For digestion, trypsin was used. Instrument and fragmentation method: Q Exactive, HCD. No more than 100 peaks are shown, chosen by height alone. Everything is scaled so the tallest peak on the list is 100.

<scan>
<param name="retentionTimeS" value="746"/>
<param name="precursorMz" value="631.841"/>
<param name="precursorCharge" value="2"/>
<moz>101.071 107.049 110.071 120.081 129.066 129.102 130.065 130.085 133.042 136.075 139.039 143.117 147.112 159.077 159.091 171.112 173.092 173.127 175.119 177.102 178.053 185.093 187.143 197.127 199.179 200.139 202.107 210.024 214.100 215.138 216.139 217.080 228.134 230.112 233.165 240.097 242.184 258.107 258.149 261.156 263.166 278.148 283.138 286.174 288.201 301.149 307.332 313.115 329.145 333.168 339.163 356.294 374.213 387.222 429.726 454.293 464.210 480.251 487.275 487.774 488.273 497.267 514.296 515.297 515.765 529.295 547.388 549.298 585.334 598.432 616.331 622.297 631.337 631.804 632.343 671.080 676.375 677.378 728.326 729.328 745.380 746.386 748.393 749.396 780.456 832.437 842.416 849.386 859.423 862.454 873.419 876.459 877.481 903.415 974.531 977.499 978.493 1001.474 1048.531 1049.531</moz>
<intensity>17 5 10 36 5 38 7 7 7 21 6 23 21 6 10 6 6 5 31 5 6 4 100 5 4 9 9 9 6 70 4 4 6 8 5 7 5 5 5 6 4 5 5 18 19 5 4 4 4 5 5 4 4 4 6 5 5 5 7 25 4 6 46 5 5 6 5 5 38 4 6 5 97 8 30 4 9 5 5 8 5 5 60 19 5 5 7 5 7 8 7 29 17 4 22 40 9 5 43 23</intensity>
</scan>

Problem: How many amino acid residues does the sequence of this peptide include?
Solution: Residues: 11.

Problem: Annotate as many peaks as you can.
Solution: 175.119: y1, 288.201: y2, 514.296: y4, 585.334: y5, 748.393: y6, 876.459: y7, 977.499: y8, 1048.531: y9, 215.138: b2, 286.174: b3, 387.222: b4, 859.423: y7-NH3, 429.726: y7-H2O(2+), 480.251: y8-H2O(2+), 515.765: y9-H2O(2+), 197.127: b2-H2O, 497.267: b5-H2O, 187.143: a2, 173.092: internal AT, 230.112: internal TQ, 283.138: internal ATQ-H2O, 301.149: internal ATQ, 464.210: internal ATQY, 101.071: Imm-Q, 136.075: Imm-Y, 216.139: b2 iso1, 515.297: y4 iso1, 749.396: y6 iso1, 1049.531: y9 iso1

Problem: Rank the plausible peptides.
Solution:
  TLATQYAPELR (99%)

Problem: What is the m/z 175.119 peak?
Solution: m/z 175.119: y1, the last residue (R), charge 1+.

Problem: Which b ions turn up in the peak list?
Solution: b2, b3 and b4.

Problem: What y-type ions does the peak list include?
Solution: y1, y2, y4, y5, y6, y7, y8 and y9.